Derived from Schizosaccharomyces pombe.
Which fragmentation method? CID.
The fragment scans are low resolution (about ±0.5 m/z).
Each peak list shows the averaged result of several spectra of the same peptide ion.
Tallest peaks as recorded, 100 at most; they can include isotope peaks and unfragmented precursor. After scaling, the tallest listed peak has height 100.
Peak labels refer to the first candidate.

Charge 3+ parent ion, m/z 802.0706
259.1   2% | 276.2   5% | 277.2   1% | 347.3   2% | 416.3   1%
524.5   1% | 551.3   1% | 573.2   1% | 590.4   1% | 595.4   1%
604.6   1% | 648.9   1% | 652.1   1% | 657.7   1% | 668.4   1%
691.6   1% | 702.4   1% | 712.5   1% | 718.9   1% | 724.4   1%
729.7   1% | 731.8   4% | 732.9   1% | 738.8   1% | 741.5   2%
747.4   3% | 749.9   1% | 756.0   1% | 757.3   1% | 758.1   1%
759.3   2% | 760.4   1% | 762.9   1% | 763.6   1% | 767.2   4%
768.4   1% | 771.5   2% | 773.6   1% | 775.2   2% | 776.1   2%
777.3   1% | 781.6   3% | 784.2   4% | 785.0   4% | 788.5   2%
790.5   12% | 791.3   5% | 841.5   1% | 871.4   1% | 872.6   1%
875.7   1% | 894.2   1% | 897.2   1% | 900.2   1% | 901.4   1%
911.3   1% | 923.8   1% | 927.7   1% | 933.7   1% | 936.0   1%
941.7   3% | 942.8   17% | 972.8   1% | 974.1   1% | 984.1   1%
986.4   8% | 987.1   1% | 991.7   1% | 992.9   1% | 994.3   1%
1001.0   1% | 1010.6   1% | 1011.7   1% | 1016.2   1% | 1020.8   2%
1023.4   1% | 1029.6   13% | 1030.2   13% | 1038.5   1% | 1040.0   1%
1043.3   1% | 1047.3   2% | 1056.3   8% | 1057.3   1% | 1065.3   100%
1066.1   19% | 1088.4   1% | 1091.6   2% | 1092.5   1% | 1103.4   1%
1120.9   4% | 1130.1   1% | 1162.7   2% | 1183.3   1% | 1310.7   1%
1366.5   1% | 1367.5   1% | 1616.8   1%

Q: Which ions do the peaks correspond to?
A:
* 1091.6 = y9
* 942.8 = y17++
* 986.4 = y18++ +S
* 1029.6 = y19++ +S
* 1065.3 = y20++ +A
* 276.2 = b2 +FQ
* 788.5 = b8
* 767.2 = b15++
* 1056.3 = y20-H2O++
* 1092.5 = y9 13C

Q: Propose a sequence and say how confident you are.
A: FQASSPGILHGFAGYFEATLYK
How sure: secure